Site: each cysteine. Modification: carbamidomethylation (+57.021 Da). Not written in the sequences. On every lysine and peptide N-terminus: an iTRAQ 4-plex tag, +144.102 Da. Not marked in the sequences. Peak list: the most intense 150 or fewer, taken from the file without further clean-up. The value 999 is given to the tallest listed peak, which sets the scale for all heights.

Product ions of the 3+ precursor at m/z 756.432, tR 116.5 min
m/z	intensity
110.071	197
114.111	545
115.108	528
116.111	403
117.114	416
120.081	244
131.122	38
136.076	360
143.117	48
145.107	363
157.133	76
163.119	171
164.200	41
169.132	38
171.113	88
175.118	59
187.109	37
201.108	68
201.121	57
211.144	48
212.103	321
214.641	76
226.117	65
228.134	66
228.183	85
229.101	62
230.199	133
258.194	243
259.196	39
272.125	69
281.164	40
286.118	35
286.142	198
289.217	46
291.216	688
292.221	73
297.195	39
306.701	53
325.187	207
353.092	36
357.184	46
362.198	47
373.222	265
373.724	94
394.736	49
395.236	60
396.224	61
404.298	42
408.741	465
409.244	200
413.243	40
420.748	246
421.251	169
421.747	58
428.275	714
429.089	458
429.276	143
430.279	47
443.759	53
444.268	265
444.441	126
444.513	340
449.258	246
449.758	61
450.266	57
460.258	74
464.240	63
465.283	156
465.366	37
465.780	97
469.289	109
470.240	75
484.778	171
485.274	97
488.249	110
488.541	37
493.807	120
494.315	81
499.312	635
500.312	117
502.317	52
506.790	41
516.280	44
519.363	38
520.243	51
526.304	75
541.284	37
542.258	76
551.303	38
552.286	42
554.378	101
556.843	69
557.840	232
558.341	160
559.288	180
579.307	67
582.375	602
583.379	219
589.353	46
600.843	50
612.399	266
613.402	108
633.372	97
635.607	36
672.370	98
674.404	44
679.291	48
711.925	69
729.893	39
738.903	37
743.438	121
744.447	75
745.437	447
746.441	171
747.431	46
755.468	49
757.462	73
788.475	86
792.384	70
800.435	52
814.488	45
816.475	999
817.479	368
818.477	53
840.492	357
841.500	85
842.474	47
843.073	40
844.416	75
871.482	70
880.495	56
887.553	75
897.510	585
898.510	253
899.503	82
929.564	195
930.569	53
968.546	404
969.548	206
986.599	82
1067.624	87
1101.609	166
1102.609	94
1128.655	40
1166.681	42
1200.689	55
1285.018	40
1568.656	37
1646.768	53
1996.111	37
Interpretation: IPNIYAIGDVVAGPMLAHK, confident
Modified residues: only the fixed ones
Elemental formula: C99[13C]6H171N25[15N]2O26S
Monoisotopic mass: 2266.2751 Da
Source protein: Dihydrolipoyl dehydrogenase, mitochondrial (DLD, P09622)
Taxon: Homo sapiens
Order not shown by the fragments: P2-N3, G8-D9
Peaks accounted for: 291.216 is y(1); 428.275 is y(2); 214.641 is y(2)^2; 499.312 is y(3); 612.399 is y(4); 306.701 is y(4)^2; 743.438 is y(5); 840.492 is y(6); 420.748 is y(6)^2; 897.510 is y(7); 449.258 is y(7)^2; 968.546 is y(8); 484.778 is y(8)^2; 1067.624 is y(9); 1166.681 is y(10); 258.194 is b(1); 469.289 is b(3); 582.375 is b(4); 745.437 is b(5); 816.475 is b(6); 929.564 is b(7); 1101.609 is b(9); 1200.689 is b(10); 880.495 is y(7)-NH3; 230.199 is a(1); 554.378 is a(4); 788.475 is a(6); 143.117 is int(IG-CO); 171.113 is int(IG); 212.103 is int(PN); 226.117 is int(AGP); 228.134 is int(NI); 229.101 is int(PM); 272.125 is int(GDV); 286.142 is int(IGD); 325.187 is int(PNI); 488.249 is int(PNIY); 559.288 is int(PNIYA); 672.370 is int(PNIYAI); 110.071 is immonium H; 136.076 is immonium Y; 114.111 is reporter; 115.108 is reporter; 116.111 is reporter; 117.114 is reporter; 259.196 is b(1)+i; 292.221 is y(1)+i; 421.251 is y(6)^2+i; 429.276 is y(2)+i; 430.279 is y(2)+2i; 449.758 is y(7)^2+i; 500.312 is y(3)+i; 583.379 is b(4)+i; 613.402 is y(4)+i; 744.447 is y(5)+i; 746.441 is b(5)+i; 817.479 is b(6)+i; 818.477 is b(6)+2i; 841.500 is y(6)+i; 898.510 is y(7)+i; 930.569 is b(7)+i; 969.548 is y(8)+i; 1102.609 is b(9)+i

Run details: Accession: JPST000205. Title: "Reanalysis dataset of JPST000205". Sample: Homo sapiens. The sample: strain: HCT116; material: cells; health: colorectal cancer; itraq mix: metastatic clone (116, 117) vs non-metastatic parent clone (114, 115). Peptides were produced with trypsin as the protease. Spectra were acquired on LTQ Orbitrap Velos.